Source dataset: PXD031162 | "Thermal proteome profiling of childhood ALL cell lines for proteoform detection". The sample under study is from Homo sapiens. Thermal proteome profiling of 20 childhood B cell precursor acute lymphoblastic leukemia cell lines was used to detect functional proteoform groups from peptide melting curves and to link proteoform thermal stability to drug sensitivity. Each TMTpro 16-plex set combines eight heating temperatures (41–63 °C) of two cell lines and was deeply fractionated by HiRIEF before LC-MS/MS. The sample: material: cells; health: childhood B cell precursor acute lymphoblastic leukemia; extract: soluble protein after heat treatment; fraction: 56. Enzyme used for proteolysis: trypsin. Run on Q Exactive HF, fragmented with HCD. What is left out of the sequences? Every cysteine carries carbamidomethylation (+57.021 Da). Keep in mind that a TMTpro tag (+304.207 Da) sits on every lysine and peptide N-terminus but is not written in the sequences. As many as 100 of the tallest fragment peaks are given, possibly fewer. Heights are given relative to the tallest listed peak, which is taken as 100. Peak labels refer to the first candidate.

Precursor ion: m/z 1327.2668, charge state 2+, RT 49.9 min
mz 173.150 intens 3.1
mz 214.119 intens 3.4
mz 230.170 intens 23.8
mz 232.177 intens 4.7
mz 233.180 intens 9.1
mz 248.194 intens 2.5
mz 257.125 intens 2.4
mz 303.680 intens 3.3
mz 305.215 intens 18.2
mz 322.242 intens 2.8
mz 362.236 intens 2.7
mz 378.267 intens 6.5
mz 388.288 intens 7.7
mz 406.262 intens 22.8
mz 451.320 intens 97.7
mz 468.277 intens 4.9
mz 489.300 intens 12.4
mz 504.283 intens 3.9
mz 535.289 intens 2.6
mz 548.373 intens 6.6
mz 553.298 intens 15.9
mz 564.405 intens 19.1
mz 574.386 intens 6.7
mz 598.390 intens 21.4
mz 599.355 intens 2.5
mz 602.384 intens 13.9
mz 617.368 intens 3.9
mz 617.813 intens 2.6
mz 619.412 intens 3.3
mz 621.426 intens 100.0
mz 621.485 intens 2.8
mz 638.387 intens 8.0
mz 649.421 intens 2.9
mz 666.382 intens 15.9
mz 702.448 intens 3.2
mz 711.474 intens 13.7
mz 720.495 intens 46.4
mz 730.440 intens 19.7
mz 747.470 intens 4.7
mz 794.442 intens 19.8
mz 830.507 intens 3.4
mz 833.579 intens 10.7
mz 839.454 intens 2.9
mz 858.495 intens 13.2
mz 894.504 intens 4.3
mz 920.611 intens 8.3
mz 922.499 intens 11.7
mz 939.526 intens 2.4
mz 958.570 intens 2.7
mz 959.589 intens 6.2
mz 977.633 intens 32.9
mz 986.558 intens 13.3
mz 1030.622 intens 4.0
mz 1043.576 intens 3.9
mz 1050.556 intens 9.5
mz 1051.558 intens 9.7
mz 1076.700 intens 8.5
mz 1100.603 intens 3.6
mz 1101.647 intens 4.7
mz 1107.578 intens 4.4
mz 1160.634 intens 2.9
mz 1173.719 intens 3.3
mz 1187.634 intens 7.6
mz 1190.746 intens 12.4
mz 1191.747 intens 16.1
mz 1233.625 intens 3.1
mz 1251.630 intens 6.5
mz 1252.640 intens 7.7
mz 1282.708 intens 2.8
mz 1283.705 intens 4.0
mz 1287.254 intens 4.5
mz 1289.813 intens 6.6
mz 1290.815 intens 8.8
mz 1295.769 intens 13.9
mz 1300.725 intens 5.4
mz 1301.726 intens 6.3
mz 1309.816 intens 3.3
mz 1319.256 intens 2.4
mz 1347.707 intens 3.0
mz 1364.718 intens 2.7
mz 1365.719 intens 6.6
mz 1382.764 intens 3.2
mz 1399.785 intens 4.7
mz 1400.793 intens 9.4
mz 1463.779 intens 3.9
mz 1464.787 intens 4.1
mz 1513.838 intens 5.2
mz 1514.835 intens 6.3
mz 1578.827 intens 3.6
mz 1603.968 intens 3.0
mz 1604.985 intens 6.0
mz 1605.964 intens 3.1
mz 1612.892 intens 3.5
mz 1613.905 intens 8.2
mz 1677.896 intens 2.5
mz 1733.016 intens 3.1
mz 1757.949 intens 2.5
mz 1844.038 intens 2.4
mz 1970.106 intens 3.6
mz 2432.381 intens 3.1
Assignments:
ion	m/z
y1+ +K	451.320
y2+ +L	564.405
y3+ +G	621.426
y4+ +V	720.495
y5+ +I	833.579
y6+ +S	920.611
y7+ +G	977.633
y8+ +V	1076.700
y9+ +N	1190.746
y10+ +V	1289.813
y14+	1603.968
b1+ +T	406.262
b2+ +M[+15.9949]	553.298
b3+ +I	666.382
b4+ +Q	794.442
b5+ +Q	922.499
b6+ +Q	1050.556
b7+ +G	1107.578
b9+ +GS	1251.630
b10+ +I	1364.718
b11+ +V	1463.779
y9-NH3+	1173.719
b2-CH4SO+	489.300
b2-H2O+	535.289
b3-CH4SO+	602.384
b4-CH4SO+	730.440
b5-CH4SO+	858.495
b6-CH4SO+	986.558
b7-CH4SO+	1043.576
b8-CH4SO+	1100.603
b9-CH4SO+	1187.634
b9-H2O+	1233.625
b10-CH4SO+	1300.725
b11-CH4SO+	1399.785
b12-CH4SO+	1513.838
b13-CH4SO+	1612.892
a1+	378.267
a3+	638.387
a5+	894.504
internal-VN	214.119
internal-QQ	257.125
intact tag	305.215
b6+ 13C	1051.558
y9+ 13C	1191.747
b9+ 13C	1252.640
y10+ 13C	1290.815
b10-CH4SO+ 13C	1301.726
b11+ 13C	1464.787
b12-CH4SO+ 13C	1514.835
Best hit: TM[+15.9949]IQQQGGSIVNVGSIVGLK
Confidence in the match: 0.99
Mods: oxidation on M2 | Molecular formula: C103[13C]14H203N27[15N]4O35S | Precursor error: +2.3 ppm | Matched intensity: 72% | Backbone bonds with an ion: 18 of 19 | Protein match: 3-oxoacyl-[acyl-carrier-protein] reductase (CBR4, Q8N4T8) | Position in protein: 121-140 | Organism: Homo sapiens | Measured neutral mass: 2652.519 Da | Order taken from the database: G8-S9